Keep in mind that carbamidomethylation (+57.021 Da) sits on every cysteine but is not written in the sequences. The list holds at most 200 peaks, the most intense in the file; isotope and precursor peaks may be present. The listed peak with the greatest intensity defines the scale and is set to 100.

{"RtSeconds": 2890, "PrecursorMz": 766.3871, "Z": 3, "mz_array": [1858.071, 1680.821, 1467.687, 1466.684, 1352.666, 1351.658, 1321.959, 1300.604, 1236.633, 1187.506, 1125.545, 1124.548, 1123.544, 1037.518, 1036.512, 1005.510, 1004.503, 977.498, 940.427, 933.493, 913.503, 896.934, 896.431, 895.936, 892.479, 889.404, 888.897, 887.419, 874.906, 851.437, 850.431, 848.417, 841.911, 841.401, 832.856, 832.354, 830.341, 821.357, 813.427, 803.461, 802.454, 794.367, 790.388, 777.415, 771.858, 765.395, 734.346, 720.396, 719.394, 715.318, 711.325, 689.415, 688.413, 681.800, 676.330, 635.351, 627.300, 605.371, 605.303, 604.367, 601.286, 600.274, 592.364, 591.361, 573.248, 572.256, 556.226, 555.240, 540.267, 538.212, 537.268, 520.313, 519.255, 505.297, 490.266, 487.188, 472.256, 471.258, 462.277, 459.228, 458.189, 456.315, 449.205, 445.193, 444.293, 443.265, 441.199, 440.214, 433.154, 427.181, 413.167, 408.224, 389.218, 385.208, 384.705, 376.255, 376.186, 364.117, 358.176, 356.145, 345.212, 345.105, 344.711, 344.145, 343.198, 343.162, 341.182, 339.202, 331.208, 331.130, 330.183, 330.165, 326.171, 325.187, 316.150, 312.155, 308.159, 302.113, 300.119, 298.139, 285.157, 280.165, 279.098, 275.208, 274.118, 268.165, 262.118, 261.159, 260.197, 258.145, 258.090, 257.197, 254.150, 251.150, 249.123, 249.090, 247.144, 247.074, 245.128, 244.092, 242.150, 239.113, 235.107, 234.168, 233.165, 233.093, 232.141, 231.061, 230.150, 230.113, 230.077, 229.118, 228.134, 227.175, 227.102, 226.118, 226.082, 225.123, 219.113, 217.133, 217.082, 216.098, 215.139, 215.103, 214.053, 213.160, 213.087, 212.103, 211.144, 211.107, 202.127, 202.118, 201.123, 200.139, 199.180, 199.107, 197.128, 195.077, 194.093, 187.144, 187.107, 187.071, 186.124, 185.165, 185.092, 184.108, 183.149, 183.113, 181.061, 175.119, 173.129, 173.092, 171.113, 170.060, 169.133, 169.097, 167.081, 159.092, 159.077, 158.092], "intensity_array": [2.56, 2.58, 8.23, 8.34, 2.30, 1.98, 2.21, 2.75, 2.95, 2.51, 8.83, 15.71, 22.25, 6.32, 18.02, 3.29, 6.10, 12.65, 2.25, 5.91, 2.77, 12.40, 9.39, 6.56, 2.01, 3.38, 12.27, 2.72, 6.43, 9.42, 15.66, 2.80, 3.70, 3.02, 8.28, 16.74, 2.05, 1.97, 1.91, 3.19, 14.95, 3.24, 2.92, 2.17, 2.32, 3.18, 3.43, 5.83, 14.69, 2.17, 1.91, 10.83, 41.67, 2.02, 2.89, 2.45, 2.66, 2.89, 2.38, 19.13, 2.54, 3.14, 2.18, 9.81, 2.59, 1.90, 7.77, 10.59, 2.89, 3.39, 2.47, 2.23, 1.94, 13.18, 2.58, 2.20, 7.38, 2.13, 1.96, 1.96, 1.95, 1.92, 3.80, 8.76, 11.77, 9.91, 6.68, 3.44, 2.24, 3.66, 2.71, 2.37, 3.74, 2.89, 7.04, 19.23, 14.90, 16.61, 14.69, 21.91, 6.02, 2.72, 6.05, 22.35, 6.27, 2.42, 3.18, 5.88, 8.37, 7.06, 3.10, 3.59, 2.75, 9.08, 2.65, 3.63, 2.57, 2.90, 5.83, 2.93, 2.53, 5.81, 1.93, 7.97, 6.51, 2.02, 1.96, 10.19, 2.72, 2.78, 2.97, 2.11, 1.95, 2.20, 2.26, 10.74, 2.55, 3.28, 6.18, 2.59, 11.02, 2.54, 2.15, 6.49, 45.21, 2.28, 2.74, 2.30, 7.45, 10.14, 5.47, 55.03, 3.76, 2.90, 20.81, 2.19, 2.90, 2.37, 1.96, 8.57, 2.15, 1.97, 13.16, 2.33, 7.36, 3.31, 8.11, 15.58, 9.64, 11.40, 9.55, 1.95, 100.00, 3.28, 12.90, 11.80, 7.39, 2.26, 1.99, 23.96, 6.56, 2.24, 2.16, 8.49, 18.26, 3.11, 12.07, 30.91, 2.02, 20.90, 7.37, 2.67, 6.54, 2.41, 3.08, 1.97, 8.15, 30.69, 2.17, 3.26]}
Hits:
#1 EVFIQTLDDLSWMDVETKK | 0.99
Modified residues: none
Share of listed intensity explained: 37%
Bond coverage: 15 of 18
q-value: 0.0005
Precursor neutral mass: 2296.139 Da
Peak annotations: 159.092 Imm-W, 201.123 a2, 202.127 a2 M+1, 211.107 b2-H2O, 229.118 b2, 257.197 y2-H2O, 275.208 y2, 298.139 internal DLS-H2O, 312.155 internal TLD-H2O, 316.150 internal DLS, 325.187 internal IQT-H2O, 330.165 internal TLD, 343.198 internal IQT, 344.145 internal LDD, 358.176 b3-H2O, 376.186 b3, 376.255 y3, 389.218 internal FIQ, 433.154 internal WMD, 445.193 internal TLDD, 471.258 b4-H2O, 490.266 internal FIQT, 505.297 y4, 604.367 y5, 605.371 y5 M+1, 676.330 y11²⁺, 719.394 y6, 720.396 y6 M+1, 790.388 y13²⁺, 850.431 y7, 851.437 y7 M+1, 895.936 y15-H2O²⁺, 896.431 y15-NH3²⁺, 896.934 y15-NH3²⁺ M+1, 1036.512 y8, 1037.518 y8 M+1, 1123.544 y9, 1124.548 y9 M+1, 1125.545 y9 M+2, 1236.633 y10, 1351.658 y11, 1352.666 y11 M+1, 1466.684 y12, 1467.687 y12 M+1, 1680.821 y14

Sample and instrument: The digesting enzyme was trypsin. Instrument = Q Exactive; fragmentation = HCD.